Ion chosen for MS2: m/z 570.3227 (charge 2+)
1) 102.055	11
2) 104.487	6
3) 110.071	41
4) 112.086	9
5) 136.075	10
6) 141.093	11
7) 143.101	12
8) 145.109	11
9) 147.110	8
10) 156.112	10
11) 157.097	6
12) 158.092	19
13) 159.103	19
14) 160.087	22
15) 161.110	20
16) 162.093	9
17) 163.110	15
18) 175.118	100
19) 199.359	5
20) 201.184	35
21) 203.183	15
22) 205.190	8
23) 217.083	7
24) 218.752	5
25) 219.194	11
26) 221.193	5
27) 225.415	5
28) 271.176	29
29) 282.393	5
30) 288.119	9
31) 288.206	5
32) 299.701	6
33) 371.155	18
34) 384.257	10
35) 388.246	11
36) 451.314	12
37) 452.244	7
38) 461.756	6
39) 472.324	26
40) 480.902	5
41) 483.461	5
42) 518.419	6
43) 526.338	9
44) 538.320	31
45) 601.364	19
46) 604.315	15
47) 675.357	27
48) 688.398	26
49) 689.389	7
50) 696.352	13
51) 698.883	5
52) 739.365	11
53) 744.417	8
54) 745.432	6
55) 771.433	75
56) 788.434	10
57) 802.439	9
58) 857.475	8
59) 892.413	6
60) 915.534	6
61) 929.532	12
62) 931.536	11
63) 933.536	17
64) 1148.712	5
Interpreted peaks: y1 at 175.118, y2 at 288.206, y4 at 472.324, y5 at 601.364, y6 at 688.398, b1 at 452.244, b4 at 739.365, y1-NH3 at 158.092, y2-NH3 at 271.176, y3-NH3 at 384.257, b3-CH4SO at 604.315, b4-CH4SO at 675.357, b5-CH4SO at 788.434, parent-CH4SO++ at 538.320, internal SEA at 288.119, immonium E at 102.055, immonium R-NH3 at 112.086
Peptide call: [+304.2054]-M[+15.9949]SEALIR (confidence 99%)
Modifications: an iTRAQ 8-plex tag on the N-terminus and oxidation on M1
Calculated monoisotopic mass: 1138.6323 Da
Precursor mass error: -1.3 ppm
Share of listed intensity explained: 39%
Measured neutral mass: 1138.631 Da
Residues the ladder does not order: none

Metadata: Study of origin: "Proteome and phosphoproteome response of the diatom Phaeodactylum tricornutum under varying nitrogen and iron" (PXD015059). Sample: Phaeodactylum tricornutum. The instrument in this experiment was LTQ Orbitrap Velos.